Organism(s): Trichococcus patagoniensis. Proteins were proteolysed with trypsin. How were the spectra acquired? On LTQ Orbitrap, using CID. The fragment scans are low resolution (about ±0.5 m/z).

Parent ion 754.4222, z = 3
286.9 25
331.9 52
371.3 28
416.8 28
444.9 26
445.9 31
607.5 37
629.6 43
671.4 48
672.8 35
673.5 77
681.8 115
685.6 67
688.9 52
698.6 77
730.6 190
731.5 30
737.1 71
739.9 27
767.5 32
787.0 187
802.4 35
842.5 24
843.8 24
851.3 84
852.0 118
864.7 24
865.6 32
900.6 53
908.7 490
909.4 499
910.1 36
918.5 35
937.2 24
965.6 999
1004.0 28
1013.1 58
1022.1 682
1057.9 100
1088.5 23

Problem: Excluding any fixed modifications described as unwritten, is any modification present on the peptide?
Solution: No, none.

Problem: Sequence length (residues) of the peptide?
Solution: Residue count: 21.

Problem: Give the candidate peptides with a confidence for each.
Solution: FAILDEIDSGLDIDALKVVSK (firm)

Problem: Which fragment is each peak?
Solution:
  331.9 b3
  672.8 y13(2+)
  681.8 y19(3+)
  730.6 y14(2+)
  787.0 y15(2+)
  802.4 b7
  851.3 y16(2+) or b16(2+)
  909.4 y17(2+)
  965.6 y18(2+)
  1022.1 y19(2+)
  1057.9 b20(2+) or y20(2+)

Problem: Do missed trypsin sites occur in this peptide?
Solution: The enzyme failed to cut after K17, giving a count of 1.

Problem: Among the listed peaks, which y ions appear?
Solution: y13, y14, y15, y17, y18 and y19.

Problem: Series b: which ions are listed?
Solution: b3 and b7.

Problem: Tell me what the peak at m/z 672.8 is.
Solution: m/z 672.8 = y13(2+); the last 13 residues (SGLDIDALKVVSK), charge 2+.